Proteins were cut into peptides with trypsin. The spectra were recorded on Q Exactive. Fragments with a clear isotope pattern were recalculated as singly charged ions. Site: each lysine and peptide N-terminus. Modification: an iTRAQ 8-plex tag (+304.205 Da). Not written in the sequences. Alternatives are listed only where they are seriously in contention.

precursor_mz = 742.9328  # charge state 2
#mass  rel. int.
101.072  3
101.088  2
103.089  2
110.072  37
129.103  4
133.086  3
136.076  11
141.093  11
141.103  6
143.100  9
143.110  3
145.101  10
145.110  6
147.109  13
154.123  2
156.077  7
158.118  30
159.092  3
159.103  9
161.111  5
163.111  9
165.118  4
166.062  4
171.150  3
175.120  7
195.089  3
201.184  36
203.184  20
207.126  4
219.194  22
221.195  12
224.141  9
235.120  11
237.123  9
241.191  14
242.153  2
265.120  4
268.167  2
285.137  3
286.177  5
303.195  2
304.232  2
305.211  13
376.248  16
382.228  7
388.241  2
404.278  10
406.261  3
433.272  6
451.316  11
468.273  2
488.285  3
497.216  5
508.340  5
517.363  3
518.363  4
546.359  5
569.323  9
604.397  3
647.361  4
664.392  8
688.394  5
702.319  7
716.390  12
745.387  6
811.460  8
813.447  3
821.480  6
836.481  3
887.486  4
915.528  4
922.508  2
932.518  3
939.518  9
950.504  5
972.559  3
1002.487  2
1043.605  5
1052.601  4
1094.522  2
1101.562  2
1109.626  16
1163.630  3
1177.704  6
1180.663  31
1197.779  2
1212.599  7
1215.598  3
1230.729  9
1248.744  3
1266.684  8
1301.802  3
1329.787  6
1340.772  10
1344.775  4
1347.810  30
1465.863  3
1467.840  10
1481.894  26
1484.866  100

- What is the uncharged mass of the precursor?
  First m/z − 1.00728, then × 2: 1483.851 Da.

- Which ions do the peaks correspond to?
  101.07 immonium Q
110.07 immonium H
156.08 y1
305.21 cleaved tag
376.25 b1
433.27 b2
468.27 y4
518.36 a3
546.36 b3
647.36 y6-NH3
664.39 y6
811.46 y7
821.48 b5
939.52 y8
1052.60 y9
1109.63 y10
1230.73 b9
1301.80 a10
1329.79 b10
1484.87 p

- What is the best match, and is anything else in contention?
  AGLQFPVGRVH
How sure: 99%

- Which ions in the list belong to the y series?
  y1, y4, y6, y7, y8, y9 and y10.

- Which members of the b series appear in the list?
  b1, b2, b3, b5, b9 and b10.

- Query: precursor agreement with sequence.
  A theoretical m/z of 742.9356 puts the error at -3.8 ppm.

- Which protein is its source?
  Histone H2A type 1-B/E (H2AC4, P04908), residues 22 to 32; number of other genes with the same peptide: 11.